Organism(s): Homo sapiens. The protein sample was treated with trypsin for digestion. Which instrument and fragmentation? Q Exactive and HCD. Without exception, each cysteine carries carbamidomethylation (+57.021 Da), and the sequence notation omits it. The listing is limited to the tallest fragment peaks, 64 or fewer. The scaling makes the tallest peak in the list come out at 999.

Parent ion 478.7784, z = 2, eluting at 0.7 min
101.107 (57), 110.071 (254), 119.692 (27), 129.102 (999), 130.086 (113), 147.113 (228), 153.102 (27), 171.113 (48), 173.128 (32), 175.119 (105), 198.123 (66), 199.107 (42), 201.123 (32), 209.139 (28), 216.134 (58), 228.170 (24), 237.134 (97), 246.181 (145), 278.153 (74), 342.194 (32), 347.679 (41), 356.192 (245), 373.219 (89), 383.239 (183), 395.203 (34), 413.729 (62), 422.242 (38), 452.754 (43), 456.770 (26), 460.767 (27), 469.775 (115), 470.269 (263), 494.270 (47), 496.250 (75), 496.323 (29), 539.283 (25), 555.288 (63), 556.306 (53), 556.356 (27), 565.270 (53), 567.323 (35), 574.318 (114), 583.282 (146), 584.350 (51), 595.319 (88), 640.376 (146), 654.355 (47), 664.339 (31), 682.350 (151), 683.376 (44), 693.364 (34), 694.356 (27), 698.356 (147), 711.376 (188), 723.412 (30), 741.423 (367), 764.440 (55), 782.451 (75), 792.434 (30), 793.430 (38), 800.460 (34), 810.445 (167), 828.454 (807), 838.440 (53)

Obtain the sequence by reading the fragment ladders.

Precursor m/z = 478.7784, charge = 2+, neutral mass = 955.542 Da.

Reading the y ions from the C-terminus, with water plus a proton (19.018) as the start:
y1 147.113: +128.095 = K
y2 246.181: +99.068 = V
y3 383.239: +137.058 = H
y4 496.323: +113.084 = L/I
y6 640.376: +144.053 = perhaps G + S (order unknown)
y7 741.423: +101.047 = T
y8 828.454: +87.031 = S
MH+ - last y ion: 128.10 = K

Reading the b ions from the N-terminus, with a proton (1.007) as the start:
b2 216.134: +215.127 = perhaps K + S (order unknown)
b(n) 574.318: +358.184 = unidentified residues
b(n) 711.376: +137.058 = H
b(n) 810.445: +99.069 = V
What remains between the final b ion and the whole peptide (MH+, less water)? 128.09 = K

Sequence with mass gaps: KST[144.053 Da]LHVK. L stands for leucine or isoleucine, which have the same mass.

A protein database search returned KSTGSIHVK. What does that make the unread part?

GS accounts for the 144.053 gap (calc. 144.053).
Peptide mass: 955.545 Da (calculated).

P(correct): 99%
Identified fragments: 101.107 -> a(1), 110.071 -> imm. H, 129.102 -> y(1)-H2O, 130.086 -> y(1)-NH3, 147.113 -> y(1), 173.128 -> internal-SI-CO, 198.123 -> b(2)-H2O, 199.107 -> b(2)-NH3, 201.123 -> internal-SI, 209.139 -> internal-HV-CO, 216.134 -> b(2), 228.170 -> y(2)-H2O, 237.134 -> internal-HV, 246.181 -> y(2), 347.679 -> b(7)-NH3^2, 356.192 -> b(7)^2, 383.239 -> y(3), 395.203 -> internal-GSIH, 469.775 -> p-H2O^2, 470.269 -> p-NH3^2, 496.323 -> y(4), 556.306 -> b(6)-H2O, 574.318 -> b(6), 640.376 -> y(6), 693.364 -> b(7)-H2O, 694.356 -> b(7)-NH3, 711.376 -> b(7), 723.412 -> y(7)-H2O, 741.423 -> y(7), 782.451 -> a(8), 792.434 -> b(8)-H2O, 810.445 -> b(8), 828.454 -> y(8)